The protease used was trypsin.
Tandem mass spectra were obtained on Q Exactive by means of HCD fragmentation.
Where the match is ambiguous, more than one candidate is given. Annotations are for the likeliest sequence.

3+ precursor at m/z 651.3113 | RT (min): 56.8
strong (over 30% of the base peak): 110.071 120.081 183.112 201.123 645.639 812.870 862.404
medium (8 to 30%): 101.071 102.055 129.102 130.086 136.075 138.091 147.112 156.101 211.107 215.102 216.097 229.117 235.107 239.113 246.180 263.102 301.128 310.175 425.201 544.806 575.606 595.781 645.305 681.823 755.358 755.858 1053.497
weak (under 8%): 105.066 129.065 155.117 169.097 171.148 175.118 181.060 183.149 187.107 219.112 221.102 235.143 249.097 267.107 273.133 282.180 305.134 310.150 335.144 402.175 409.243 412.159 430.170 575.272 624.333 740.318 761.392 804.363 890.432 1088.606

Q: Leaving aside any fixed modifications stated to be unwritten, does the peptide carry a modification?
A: None to report.

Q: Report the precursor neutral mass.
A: 1950.912 Da, obtained as 3 × (m/z − 1.00728).

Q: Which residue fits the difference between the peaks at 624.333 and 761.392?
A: For a gap of 137.059, the match is histidine (H), with residue mass 137.059.

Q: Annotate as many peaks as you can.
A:
y(1) +K: 147.11
y(2) +V: 246.18
y(3) +Y: 409.24
y(5) +SQ: 624.33
y(6) +H: 761.39
y(7) +E: 890.43
y(8) +Y: 1053.50
y(9)²⁺ +H: 595.78
y(11)²⁺ +AT: 681.82
y(12)²⁺ +F: 755.36
y(13)²⁺ +D: 812.87
y(14)²⁺ +V: 862.40
y(14)³⁺: 575.27
b(2) +EV: 229.12
y(1)-H2O: 129.10
y(1)-NH3: 130.09
y(13)-NH3²⁺: 804.36
b(2)-H2O: 211.11
b(3)-H2O: 310.18
b(4)-H2O: 425.20
a(1): 102.06
a(2): 201.12
precursor-H2O³⁺: 645.31
precursor-NH3³⁺: 645.64
internal-VD-CO: 187.11
internal-VD: 215.10
internal-SQ: 216.10
internal-FA: 219.11
internal-TH-H2O: 221.10
internal-DF-CO: 235.11
internal-TH: 239.11
internal-EH-H2O: 249.10
internal-DF: 263.10
internal-EH: 267.11
internal-HY-CO: 273.13
internal-HY: 301.13
internal-ATH: 310.15
internal-THY: 402.18
internal-HYE-H2O: 412.16
internal-HYE: 430.17
imm Q: 101.07
imm H: 110.07
imm F: 120.08
imm Y: 136.08
y(14)³⁺ 13C: 575.61
y(12)²⁺ 13C: 755.86

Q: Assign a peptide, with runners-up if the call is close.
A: {"EVVDFATHYEHSQYVK": 0.99}